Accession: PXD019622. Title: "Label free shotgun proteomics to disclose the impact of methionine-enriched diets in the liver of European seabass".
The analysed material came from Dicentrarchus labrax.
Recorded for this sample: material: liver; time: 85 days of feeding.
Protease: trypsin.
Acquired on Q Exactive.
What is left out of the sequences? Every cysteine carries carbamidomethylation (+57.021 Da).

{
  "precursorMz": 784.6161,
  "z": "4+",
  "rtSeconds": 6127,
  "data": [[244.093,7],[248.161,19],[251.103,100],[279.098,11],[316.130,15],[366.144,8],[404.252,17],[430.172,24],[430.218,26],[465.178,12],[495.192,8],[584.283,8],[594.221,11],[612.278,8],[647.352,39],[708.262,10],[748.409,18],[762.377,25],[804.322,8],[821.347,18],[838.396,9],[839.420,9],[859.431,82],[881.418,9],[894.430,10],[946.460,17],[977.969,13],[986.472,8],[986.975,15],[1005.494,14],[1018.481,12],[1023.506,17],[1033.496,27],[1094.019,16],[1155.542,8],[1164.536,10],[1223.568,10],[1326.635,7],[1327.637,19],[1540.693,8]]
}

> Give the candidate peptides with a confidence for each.
#1 DYWENLKPASGRPLCPSMSSPDGWGVTK (prob. 0.90)

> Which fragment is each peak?
y2 +TK 248.161, y4 +GV 404.252, y6 +GW 647.352, y7 +D 762.377, y8 +P 859.431, y8(2+) 430.218, y9 +S 946.460, y10 +S 1033.496, y11 +M 1164.536, y21(2+) 1094.019, b2 +DY 279.098, b3 +W 465.178, b4 +E 594.221, b5 +N 708.262, b6 +L 821.347, b15(2+) 894.430, b17(2+) +PS 986.472, y25-NH3(2+) 1327.637, b6-NH3 804.322, a2 251.103, int. EN 244.093, int. WE 316.130, int. WEN 430.172, int. PDGWGV 612.278, b17(2+) M+1 986.975

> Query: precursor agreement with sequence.
From the calculated m/z, 784.6220, an error of -7.6 ppm follows.

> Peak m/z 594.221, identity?
m/z 594.221 is b4: the first 4 residues (DYWE), charge 1+.

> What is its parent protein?
Hcy-binding domain-containing protein (A0A8C4IG31), residues 343 to 370 (not unique: other genes encoding it, 4).